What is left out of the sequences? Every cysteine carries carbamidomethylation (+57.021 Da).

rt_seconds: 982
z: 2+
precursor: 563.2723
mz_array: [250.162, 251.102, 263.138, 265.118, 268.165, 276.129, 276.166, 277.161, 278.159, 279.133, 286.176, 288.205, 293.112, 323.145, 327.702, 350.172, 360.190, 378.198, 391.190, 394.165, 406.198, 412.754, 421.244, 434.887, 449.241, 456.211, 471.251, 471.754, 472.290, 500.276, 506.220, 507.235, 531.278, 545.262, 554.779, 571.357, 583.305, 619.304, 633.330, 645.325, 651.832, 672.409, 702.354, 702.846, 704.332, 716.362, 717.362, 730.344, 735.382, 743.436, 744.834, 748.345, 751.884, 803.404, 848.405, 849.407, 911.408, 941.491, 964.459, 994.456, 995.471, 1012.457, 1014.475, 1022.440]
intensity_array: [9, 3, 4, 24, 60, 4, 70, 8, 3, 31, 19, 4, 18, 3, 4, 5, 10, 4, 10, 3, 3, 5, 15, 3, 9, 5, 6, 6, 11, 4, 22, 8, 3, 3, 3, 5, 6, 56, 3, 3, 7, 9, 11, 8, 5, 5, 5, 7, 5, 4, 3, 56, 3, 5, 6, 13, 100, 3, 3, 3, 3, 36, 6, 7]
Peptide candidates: {"LTYELDDTR": 0.99}
Elemental formula: C48H76N12O19; Calculated mass: 1124.5350 Da; Error: -4.4 ppm; Share of listed intensity explained: 53%; Precursor neutral mass: 1124.530 Da; Order not fixed by the main ion series: T8-R9
Fragment annotation: 276.166 (y2), 391.190 (y3), 506.220 (y4), 619.304 (y5), 748.345 (y6), 911.408 (y7), 456.211 (y7++), 1012.457 (y8), 378.198 (b3), 360.190 (b3-H2O), 265.118 (int TY), 293.112 (int YE), 406.198 (int YEL)

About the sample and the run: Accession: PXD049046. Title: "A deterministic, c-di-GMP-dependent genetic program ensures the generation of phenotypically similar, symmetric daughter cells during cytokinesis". organism=Myxococcus xanthus. Cells with biotin 100 µM and cephalexin 35 µg/ml for 4 h; RIPA lysis, streptavidin bead enrichment, on-bead trypsin digest, C18 desalting; nanoLC C18 40 min gradient, Orbitrap Exploris 480, data-dependent acquisition. Sample details: material: cells; treatment: biotin 100 µM and cephalexin 35 µg/ml; time: 4 h; medium: 1% CTT liquid medium; extract: streptavidin enrichment of biotinylated proteins, on-bead tryptic digest. The sample was digested using trypsin. MS instrument: Orbitrap Exploris 480 | fragmentation: HCD.